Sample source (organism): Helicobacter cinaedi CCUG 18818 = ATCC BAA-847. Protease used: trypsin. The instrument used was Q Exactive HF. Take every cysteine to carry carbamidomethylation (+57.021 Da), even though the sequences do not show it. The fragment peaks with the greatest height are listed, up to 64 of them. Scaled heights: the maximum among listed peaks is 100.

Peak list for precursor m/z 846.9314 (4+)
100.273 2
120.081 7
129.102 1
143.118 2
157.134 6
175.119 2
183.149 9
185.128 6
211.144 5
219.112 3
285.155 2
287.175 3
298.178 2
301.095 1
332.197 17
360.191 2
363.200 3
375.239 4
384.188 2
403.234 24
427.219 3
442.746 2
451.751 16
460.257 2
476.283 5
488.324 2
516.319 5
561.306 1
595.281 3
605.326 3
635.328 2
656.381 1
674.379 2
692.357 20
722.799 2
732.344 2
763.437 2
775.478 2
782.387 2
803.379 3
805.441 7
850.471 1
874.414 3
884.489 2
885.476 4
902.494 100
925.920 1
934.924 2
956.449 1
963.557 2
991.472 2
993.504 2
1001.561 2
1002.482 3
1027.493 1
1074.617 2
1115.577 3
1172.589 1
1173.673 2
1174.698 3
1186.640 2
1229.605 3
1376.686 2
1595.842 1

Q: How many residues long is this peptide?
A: Peptide length = 33 residues.

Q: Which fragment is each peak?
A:
902.494  y8
403.234  b4
692.357  y6
332.197  b3
451.751  y8^2+
183.149  internal PL-CO
120.081  imm(F)
805.441  y7
157.134  a2
185.128  b2
476.283  y4
211.144  internal PL
516.319  b5
375.239  a4
885.476  y8-NH3
605.326  y5
219.112  internal FA
1115.577  y22^2+
363.200  y3
595.281  internal PNPTNA
427.219  internal PLSE
884.489  y8-H2O
488.324  a5
175.119  y1
1001.561  y9
1186.640  y11
442.746  y8-H2O^2+
993.504  y19-NH3^2+
384.188  internal PTNA
285.155  internal NAV
298.178  internal PLS
674.379  b7
1595.842  y15
656.381  b7-H2O

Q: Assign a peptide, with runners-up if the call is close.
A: AIFAIGTCSSFGGIQAAHPNPTNAVPLSEITSR
Probability correct: 99%

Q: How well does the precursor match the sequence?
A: Expected m/z 846.9306; deviation +1.0 ppm.

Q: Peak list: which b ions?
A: b2, b3, b4, b5 and b7.

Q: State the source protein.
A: Hydrogenase-2 small chain (hyaA, A0AAI8QGS2), residues 181 to 213.

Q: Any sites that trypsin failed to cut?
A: None.